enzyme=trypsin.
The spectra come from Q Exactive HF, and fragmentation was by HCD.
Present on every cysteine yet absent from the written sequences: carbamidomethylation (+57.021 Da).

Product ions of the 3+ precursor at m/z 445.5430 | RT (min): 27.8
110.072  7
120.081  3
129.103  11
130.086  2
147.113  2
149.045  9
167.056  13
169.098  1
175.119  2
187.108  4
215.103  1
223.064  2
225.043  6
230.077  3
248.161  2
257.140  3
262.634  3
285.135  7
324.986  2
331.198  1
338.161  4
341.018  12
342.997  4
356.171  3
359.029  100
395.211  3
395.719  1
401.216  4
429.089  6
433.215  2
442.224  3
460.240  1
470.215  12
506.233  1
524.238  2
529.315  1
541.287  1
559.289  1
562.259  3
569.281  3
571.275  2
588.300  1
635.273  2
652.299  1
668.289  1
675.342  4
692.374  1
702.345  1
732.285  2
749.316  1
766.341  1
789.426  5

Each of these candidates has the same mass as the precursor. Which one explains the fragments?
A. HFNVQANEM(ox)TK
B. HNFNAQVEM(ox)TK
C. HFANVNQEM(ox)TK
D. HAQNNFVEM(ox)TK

C - HFANVNQEM(ox)TK. Matched fragment ions of the b and y series: 4 for A, 3 for B, 9 for C and 3 for D.

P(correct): 99%
Assignments: {"imm. H": 110.072, "imm. F": 120.081, "y1-H2O": 129.103, "y1-NH3": 130.086, "y1": 147.113, "y2": 248.161, "a2": 257.140, "b2": 285.135, "y3-CH4SO": 331.198, "b3-H2O": 338.161, "b3": 356.171, "y4-CH4SO": 460.240, "b4": 470.215, "y4-H2O": 506.233, "y4": 524.238, "a5": 541.287, "b5": 569.281, "y5-CH4SO": 588.300, "y5-NH3": 635.273, "y5": 652.299, "y6-CH4SO": 702.345, "y6-NH3": 749.316, "y6": 766.341}